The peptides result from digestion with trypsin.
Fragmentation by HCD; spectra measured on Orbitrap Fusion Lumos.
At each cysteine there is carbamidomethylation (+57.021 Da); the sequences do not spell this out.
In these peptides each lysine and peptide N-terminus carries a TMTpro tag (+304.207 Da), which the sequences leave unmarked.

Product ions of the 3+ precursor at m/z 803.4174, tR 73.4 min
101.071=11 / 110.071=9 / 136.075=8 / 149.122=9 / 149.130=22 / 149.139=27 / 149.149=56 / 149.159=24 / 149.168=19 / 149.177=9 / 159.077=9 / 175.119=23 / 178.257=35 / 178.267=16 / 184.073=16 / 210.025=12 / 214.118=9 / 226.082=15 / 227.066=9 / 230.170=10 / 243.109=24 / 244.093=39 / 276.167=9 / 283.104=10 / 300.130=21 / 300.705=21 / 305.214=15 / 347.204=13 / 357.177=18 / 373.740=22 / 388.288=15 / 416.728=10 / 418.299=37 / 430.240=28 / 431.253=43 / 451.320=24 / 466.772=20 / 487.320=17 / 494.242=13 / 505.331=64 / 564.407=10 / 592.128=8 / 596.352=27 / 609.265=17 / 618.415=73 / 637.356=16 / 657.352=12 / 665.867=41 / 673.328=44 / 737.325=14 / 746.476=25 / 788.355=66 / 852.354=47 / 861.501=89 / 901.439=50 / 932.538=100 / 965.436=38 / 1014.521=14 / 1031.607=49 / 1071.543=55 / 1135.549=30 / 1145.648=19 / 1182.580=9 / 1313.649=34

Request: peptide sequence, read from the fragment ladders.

Converting the precursor at m/z 803.4174 (3+) to neutral mass gives 2407.230 Da.

y ions in order from the C-terminus, measured from water plus a proton (19.018):
y1 175.119: +156.101 = R
y2 276.167: +101.048 = T
y3 347.204: +71.037 = A
y4 494.242: +147.038 = M(+15.99)
y5 609.265: +115.023 = D
y6 737.325: +128.060 = Q
y7 852.354: +115.029 = D
y8 965.436: +113.082 = L/I
y10 1135.549: +170.113 = possibly A + V, or G + L/I
Last y ion to MH+: 1272.69 = a gap, not read here

The b ladder begins at 1.007 (a proton) and is read from the N-terminus:
b1 418.299: +417.292 = L/I with the terminal +304.21
b2 505.331: +87.032 = S
b3 618.415: +113.084 = L/I
b4 746.476: +128.061 = Q
b5 861.501: +115.025 = D
b6 932.538: +71.037 = A
b7 1031.607: +99.069 = V
b8 1145.648: +114.041 = N

The complement of y 1135.549 lies 128.05 from b 1145.648: Q

Together the steps give LSLQDAVNQ(170.113 Da)LDQDM[Oxidation]ATR, with each open stretch written as its mass. Any L could be I.

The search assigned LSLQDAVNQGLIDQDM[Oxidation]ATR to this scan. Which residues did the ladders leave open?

Gap 170.113 -> GL (170.106)
Calculated mass 2407.234 Da; observed 2407.230 Da.

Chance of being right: 99%
Assigned peaks: b(6) 932.538; b(5) 861.501; b(3) 618.415; y(7)-CH4SO 788.355; b(2) 505.331; y(10)-CH4SO 1071.543; y(8)-CH4SO 901.439; b(7) 1031.607; y(7) 852.354; y(6)-CH4SO 673.328; y(8) 965.436; b(1) 418.299; y(12)-CH4SO 1313.649; y(10) 1135.549; y(4)-CH4SO 430.240; b(4) 746.476; y(1) 175.119; int NQG 300.130; b(8) 1145.648; int LQD 357.177; b(2)-H2O 487.320; y(5) 609.265; intact tag 305.214; y(6) 737.325; y(9)-CH4SO 1014.521; y(4) 494.242; y(3) 347.204; immonium Q 101.071; y(2) 276.167